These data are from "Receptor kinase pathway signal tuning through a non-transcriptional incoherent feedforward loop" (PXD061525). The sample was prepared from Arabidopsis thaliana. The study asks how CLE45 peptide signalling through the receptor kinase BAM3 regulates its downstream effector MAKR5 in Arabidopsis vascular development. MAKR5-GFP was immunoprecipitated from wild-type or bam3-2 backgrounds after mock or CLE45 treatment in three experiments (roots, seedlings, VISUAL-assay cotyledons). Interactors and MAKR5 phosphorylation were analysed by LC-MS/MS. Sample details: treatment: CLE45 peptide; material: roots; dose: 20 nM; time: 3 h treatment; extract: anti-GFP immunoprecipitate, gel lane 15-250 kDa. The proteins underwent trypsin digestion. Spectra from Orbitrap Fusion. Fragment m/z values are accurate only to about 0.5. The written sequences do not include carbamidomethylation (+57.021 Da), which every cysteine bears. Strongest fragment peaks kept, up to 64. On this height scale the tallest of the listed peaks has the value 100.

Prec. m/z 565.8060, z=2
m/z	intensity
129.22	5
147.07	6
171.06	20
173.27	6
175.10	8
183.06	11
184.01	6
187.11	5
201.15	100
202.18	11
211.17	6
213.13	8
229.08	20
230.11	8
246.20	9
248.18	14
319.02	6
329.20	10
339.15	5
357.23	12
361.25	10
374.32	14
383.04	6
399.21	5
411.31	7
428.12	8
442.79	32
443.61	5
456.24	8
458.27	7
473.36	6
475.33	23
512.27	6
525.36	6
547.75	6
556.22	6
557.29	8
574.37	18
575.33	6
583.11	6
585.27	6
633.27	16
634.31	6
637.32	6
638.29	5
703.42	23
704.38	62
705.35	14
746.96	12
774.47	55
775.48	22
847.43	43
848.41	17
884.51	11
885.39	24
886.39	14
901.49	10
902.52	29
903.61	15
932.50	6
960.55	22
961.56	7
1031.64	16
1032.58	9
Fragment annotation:
  201.15 a2
  774.47 y7
  442.79 y8-H2O(2+)
  902.52 y8
  475.33 y4
  703.42 y6
  775.48 y7 isotope
  229.08 b2
  574.37 y5
  903.61 y8 isotope
  248.18 y2
  357.23 b3
  884.51 y8-H2O
  361.25 y3
  329.20 a3
  428.12 b4
  411.31 b4-NH3
  458.27 y4-NH3
  211.17 b2-H2O
  575.33 y5 isotope
  147.07 y1
  339.15 b3-H2O
  129.22 y1-H2O
Sequence: DIQAEVNLTK (confidence 0.99)
Modified residues: none; Elemental formula: C48H83N13O18; Theoretical neutral mass: 1129.5979 Da; Error: -0.4 ppm; Explained intensity: 48%; Backbone bonds with an ion: 8 of 9; Stretches of unproven order: D1-I2